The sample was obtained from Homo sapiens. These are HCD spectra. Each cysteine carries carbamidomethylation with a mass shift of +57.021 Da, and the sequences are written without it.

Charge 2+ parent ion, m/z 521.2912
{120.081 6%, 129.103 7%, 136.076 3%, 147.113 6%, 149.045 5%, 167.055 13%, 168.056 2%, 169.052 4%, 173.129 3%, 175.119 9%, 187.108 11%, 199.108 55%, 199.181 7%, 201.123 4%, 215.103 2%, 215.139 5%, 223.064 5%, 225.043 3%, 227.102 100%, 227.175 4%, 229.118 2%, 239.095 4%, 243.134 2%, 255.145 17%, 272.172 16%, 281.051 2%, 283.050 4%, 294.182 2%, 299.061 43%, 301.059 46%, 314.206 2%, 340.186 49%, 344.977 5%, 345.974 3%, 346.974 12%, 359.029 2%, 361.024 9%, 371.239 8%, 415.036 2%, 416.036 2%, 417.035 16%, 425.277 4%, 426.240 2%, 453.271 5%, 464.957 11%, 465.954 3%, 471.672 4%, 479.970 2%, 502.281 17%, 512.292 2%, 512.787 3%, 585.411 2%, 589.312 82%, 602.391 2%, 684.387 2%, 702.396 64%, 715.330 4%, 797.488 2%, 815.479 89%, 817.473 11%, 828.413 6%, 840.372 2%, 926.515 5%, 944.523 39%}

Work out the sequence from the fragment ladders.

Precursor (2+) at m/z 521.2912: neutral mass 1040.568 Da.

y-ion series, C-terminus onward, starting at 19.018 (water plus a proton):
y1 175.119: +156.101 = R
y2 272.172: +97.053 = P
y3 371.239: +99.067 = V
y4 502.281: +131.042 = M
y5 589.312: +87.031 = S
y6 702.396: +113.084 = L/I
y7 815.479: +113.083 = L/I
y8 944.523: +129.044 = E
End of the y ladder to MH+: 97.05 = P

b series, N-terminal end first, starting from the mass of a proton (1.007):
b2 227.102: +226.095 = a mass that would fit E + P
b3 340.186: +113.084 = L/I
b4 453.271: +113.085 = L/I

The matched peptide reads PELLSMVPR and has a calculated mass of 1040.569 Da. Caveat: nothing in these steps tells L from I.

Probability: 0.99
Annotation: 173.13 (int(LS-CO)) | 175.12 (y1) | 199.11 (a2) | 199.18 (int(LL-CO)) | 201.12 (int(LS)) | 227.10 (b2) | 227.18 (int(LL)) | 243.13 (y4-NH3^2) | 255.15 (y2-NH3) | 272.17 (y2) | 314.21 (int(LLS)) | 340.19 (b3) | 371.24 (y3) | 425.28 (a4) | 453.27 (b4) | 502.28 (y4) | 512.29 (precursor-H2O^2) | 589.31 (y5) | 684.39 (y6-H2O) | 702.40 (y6) | 815.48 (y7) | 926.52 (y8-H2O) | 944.52 (y8)